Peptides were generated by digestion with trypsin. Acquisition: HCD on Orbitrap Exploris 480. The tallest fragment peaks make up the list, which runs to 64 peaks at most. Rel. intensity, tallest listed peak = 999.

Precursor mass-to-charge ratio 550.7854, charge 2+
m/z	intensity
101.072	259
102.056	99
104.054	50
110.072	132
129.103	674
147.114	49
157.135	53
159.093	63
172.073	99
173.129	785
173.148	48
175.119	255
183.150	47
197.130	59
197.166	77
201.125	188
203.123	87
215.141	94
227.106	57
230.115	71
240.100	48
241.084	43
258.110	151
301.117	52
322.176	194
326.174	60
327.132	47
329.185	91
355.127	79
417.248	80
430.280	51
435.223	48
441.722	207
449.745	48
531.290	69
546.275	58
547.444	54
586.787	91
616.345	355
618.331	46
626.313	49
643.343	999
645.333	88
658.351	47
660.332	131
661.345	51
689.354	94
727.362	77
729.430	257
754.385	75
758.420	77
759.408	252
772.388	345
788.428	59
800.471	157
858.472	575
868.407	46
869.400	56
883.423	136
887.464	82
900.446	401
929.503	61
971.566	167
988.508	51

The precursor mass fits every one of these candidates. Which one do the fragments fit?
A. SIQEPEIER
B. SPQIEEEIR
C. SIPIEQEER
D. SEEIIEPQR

SIQEPEIER, option A. Matched fragment ions of the b and y series: 8 for A, 3 for B, 3 for C and 1 for D.

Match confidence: almost certain, 99%
Fragment ions: {"imm(Q)": 101.072, "imm(E)": 102.056, "a2": 173.129, "y1": 175.119, "b2": 201.125, "QE-CO internal": 230.115, "QE-H2O internal": 240.100, "QE internal": 258.110, "y5(2+)": 322.176, "b3": 329.185, "y3": 417.248, "y7-H2O(2+)": 441.722, "y5-NH3": 626.313, "y5": 643.343, "y6": 772.388, "y7-NH3": 883.423, "y7": 900.446}